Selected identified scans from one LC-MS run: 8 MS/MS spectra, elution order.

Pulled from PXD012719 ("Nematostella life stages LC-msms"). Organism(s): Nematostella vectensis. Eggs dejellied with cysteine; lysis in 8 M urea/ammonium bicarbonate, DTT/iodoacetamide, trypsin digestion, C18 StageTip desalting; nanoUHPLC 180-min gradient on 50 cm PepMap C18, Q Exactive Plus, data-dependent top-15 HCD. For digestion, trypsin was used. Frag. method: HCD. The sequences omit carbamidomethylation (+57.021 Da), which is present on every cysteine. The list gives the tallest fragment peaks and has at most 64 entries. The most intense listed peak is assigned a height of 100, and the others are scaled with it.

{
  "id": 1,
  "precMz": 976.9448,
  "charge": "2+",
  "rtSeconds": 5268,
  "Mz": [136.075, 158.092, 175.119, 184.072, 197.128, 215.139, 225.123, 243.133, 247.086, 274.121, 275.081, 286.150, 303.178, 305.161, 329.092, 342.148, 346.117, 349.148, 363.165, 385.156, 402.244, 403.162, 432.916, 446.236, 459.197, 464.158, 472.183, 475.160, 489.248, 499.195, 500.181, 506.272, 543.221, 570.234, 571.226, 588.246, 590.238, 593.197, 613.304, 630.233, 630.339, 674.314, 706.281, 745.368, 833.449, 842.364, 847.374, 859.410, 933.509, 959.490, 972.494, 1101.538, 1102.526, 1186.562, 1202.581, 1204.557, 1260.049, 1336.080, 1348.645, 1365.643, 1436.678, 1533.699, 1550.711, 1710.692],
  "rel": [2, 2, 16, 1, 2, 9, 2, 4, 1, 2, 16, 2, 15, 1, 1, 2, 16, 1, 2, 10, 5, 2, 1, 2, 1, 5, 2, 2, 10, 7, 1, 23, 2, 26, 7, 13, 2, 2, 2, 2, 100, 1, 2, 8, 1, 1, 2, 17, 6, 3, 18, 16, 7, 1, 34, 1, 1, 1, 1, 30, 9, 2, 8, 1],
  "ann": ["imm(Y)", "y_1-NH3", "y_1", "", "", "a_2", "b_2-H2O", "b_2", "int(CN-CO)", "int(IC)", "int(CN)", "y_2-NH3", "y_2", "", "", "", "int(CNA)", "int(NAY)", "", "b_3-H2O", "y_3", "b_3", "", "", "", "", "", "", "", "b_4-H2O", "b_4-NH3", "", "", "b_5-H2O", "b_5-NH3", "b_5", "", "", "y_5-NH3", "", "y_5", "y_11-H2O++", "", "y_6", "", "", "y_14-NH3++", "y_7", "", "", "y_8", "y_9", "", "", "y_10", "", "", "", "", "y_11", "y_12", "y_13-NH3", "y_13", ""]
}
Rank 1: EICNAYTELNDPMVQR
Confidence in the match: confident
Elemental formula: C81H129N23O29S2
Calculated mass: 1951.8768 Da
Precursor error: -0.9 ppm
Residues the ladder does not order: E1-I2, P12-M13

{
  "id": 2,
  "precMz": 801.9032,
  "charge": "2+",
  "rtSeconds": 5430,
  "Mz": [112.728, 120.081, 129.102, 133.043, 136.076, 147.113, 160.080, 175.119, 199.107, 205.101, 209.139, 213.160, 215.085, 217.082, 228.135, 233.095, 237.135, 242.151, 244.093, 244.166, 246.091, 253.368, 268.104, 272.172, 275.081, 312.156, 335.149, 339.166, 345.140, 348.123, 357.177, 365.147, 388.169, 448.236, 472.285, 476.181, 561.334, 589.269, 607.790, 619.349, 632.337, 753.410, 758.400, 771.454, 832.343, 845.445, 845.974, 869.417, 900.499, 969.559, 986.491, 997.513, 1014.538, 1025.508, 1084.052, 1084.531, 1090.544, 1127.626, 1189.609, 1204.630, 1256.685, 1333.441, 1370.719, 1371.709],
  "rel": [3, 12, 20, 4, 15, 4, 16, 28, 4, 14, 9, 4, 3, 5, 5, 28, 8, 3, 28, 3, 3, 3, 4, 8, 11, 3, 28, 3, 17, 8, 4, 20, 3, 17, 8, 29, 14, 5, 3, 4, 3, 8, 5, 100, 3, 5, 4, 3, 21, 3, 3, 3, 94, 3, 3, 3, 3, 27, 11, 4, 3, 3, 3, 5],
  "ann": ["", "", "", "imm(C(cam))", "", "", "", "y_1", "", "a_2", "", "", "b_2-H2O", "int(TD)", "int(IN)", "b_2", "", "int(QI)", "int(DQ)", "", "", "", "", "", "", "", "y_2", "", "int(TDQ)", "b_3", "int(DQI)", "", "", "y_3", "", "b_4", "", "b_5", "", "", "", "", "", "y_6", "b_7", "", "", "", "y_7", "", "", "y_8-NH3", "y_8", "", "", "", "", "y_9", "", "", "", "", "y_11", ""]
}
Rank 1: MTDQINEPILLCR
Confidence in the match: confident
Elemental formula: C67H115N19O22S2
Calculated mass: 1601.7905 Da
Precursor error: +0.8 ppm
Residues the ladder does not order: M1-T2, P8-L10

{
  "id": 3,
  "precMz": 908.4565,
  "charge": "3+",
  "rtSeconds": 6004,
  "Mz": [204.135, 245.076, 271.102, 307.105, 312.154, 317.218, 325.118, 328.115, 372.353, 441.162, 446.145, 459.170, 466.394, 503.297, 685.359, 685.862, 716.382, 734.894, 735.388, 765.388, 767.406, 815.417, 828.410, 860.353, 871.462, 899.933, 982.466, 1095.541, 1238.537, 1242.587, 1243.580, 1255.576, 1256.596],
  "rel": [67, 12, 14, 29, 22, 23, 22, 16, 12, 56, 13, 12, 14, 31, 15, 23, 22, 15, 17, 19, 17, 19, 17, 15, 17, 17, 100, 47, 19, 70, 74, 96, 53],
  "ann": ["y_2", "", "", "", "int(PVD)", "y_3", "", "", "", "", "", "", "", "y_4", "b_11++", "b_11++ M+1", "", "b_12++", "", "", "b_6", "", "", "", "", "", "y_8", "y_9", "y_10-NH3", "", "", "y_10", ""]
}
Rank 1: KKDTFFKPVDYVCISDNYWLGK
Confidence in the match: fairly confident
Elemental formula: C128H187N29O35S
Calculated mass: 2722.3465 Da
Precursor error: +0.4 ppm
Residues the ladder does not order: K1-F6, K7-Y11, S15-Y18, G21-K22

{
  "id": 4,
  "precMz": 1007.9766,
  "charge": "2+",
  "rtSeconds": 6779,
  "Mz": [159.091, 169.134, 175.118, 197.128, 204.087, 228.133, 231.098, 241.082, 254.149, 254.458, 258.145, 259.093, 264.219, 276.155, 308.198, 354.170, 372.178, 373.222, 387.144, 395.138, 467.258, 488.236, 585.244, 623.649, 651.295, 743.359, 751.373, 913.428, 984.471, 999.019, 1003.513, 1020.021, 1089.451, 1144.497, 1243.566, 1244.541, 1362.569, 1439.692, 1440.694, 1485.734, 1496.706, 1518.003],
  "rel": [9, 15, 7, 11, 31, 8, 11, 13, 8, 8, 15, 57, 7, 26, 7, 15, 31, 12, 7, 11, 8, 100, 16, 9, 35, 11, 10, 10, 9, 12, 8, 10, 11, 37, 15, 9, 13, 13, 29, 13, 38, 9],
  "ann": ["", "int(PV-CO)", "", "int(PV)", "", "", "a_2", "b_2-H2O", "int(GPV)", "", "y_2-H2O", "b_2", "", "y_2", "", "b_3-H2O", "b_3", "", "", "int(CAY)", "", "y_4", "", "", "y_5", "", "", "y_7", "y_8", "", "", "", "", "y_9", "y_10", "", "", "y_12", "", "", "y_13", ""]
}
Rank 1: EEIFGPVVCAYVYPDEK
Confidence in the match: confident
Elemental formula: C93H135N19O29S
Calculated mass: 2013.9394 Da
Precursor error: -0.4 ppm
Residues the ladder does not order: P6-V7, Y11-V12, P14-D15, E16-K17

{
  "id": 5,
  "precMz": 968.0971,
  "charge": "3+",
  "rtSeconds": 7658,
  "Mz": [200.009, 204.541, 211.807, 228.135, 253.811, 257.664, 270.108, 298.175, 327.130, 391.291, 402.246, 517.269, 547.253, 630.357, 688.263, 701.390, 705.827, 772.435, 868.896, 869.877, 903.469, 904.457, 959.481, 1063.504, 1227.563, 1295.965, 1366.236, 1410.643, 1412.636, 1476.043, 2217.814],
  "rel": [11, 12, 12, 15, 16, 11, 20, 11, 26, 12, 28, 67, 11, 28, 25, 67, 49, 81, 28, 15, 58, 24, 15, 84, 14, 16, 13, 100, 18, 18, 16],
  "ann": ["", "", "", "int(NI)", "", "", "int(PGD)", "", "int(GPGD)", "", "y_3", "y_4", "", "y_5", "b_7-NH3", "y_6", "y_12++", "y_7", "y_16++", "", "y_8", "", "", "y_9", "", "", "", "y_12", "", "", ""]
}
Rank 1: NGDFDGVFLSNGPGDPSYCMAAIDNIR
Confidence in the match: fairly confident
Elemental formula: C124H184N34O43S2
Calculated mass: 2901.2698 Da
Precursor error: -0.1 ppm
Residues the ladder does not order: N1-N11, G12-D15, P16-Y18, N25-R27

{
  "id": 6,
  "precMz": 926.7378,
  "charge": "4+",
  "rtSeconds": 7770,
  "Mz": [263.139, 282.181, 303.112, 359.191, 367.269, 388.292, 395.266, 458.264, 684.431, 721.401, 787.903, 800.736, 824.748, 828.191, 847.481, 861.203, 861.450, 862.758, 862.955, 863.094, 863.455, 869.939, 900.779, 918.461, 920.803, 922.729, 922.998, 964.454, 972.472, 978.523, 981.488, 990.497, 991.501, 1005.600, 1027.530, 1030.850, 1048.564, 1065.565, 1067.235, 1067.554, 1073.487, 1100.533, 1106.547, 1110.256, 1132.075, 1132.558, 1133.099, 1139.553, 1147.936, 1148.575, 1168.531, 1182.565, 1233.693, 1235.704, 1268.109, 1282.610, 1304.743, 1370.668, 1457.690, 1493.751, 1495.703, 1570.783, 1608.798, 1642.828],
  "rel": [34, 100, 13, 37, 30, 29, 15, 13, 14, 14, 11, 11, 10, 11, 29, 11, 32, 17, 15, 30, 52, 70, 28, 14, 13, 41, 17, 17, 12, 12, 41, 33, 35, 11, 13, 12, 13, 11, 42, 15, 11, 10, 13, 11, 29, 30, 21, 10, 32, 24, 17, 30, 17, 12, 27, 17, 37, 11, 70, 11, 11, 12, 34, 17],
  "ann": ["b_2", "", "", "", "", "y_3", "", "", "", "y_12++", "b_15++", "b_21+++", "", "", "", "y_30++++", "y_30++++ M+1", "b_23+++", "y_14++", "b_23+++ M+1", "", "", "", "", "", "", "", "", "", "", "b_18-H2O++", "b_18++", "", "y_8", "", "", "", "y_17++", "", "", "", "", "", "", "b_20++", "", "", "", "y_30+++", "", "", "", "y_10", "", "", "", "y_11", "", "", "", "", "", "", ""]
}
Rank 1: YVDQGGNKRPGAFAIYLEPWHADILEFLDLKK
Confidence in the match: fairly confident
Elemental formula: C174H259N43O47
Calculated mass: 3702.9199 Da
Precursor error: +0.6 ppm
Residues the ladder does not order: Y1-V2, D3-I15, Y16-E18, P19-W20, L25-D29, L30-K32

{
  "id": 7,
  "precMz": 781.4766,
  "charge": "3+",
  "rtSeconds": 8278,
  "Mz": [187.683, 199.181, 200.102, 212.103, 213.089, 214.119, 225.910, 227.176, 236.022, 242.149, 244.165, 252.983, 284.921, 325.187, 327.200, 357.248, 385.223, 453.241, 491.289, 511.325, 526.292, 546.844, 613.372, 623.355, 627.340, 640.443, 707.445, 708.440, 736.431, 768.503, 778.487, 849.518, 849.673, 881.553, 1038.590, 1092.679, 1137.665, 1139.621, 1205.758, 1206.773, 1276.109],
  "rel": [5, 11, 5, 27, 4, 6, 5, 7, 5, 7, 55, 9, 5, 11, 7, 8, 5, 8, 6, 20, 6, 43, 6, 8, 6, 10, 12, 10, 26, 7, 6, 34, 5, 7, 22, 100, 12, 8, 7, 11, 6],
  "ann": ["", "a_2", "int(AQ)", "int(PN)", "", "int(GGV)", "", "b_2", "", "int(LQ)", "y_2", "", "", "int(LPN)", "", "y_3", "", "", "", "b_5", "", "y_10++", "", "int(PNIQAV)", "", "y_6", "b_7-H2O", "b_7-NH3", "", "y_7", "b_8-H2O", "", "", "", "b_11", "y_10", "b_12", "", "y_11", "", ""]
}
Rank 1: LLQGVTIAQGGVLPNIQAVLLPK
Confidence in the match: fairly confident
Elemental formula: C108H188N28O29
Calculated mass: 2341.4097 Da
Precursor error: -0.7 ppm
Residues the ladder does not order: Q3-V5, T6-G11, P14-I16, A18-L20, P22-K23

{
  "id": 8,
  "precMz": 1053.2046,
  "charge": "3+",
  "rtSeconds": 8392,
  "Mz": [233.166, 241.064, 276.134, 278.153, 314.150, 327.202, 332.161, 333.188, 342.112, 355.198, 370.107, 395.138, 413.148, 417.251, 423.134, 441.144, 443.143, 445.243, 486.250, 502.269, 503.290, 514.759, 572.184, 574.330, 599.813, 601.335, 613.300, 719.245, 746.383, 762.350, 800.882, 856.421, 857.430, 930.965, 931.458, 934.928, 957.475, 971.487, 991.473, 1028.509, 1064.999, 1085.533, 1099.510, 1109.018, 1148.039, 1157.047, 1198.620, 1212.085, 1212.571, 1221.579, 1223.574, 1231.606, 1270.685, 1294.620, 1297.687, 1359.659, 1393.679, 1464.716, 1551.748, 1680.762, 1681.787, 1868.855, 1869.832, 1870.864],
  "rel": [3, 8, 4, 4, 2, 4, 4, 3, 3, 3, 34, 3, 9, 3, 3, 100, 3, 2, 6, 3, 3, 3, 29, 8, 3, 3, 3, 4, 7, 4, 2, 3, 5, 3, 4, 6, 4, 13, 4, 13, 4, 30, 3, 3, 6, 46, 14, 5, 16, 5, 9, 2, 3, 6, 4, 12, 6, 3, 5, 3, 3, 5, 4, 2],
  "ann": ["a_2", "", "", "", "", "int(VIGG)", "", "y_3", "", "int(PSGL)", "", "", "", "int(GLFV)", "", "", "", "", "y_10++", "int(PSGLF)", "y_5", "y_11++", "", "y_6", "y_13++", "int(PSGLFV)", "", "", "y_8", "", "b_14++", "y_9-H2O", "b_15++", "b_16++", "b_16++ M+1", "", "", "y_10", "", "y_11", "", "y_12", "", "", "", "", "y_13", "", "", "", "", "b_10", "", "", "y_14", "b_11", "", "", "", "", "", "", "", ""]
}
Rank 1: FLDEDTIFHLQPSGLFVIGGPQGDAGLTGR
Confidence in the match: fairly confident
Elemental formula: C143H217N37O44
Calculated mass: 3156.5880 Da
Precursor error: +1.3 ppm
Residues the ladder does not order: F1-L10, P12-G14, P21-Q22, G23-D24, G26-L27, T28-R30